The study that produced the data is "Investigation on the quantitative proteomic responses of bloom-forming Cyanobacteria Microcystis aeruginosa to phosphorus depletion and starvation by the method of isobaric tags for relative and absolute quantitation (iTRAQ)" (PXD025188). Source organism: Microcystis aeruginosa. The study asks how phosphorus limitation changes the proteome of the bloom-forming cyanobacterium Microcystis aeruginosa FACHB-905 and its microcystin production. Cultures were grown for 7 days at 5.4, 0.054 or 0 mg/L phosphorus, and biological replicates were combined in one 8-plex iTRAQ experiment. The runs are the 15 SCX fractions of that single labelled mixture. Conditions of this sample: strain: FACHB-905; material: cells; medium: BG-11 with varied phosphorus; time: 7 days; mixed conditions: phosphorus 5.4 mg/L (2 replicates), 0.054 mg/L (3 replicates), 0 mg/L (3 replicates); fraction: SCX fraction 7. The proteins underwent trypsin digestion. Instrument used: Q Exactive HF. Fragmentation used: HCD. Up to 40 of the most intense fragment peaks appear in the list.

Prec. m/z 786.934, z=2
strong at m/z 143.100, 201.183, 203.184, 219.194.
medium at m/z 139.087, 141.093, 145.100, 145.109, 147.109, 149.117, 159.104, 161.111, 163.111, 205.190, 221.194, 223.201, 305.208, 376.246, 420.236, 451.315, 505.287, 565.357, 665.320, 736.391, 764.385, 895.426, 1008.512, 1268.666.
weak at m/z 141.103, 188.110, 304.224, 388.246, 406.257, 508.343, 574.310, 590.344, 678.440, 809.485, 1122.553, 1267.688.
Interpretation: [iTRAQ8plex]-AEC[Carbamidomethyl]VMLNK[iTRAQ8plex], probability 0.99
Modifications: an iTRAQ 8-plex tag on the N-terminus, carbamidomethylation on C3 and an iTRAQ 8-plex tag on K8; Calculated monoisotopic mass: 1571.8625 Da; Intensity explained: 28%; Protein match: Pyruvate kinase (MAE_03940, B0JN52); Species: Microcystis aeruginosa; Residues the ladder does not order: none
Peak labels: 305.208 = tag ion, 376.246 = b1, 451.315 = y1, 505.287 = b2, 565.357 = y2, 665.320 = b3, 678.440 = y3, 736.391 = a4, 764.385 = b4, 809.485 = y4, 895.426 = b5, 1008.512 = b6, 1122.553 = b7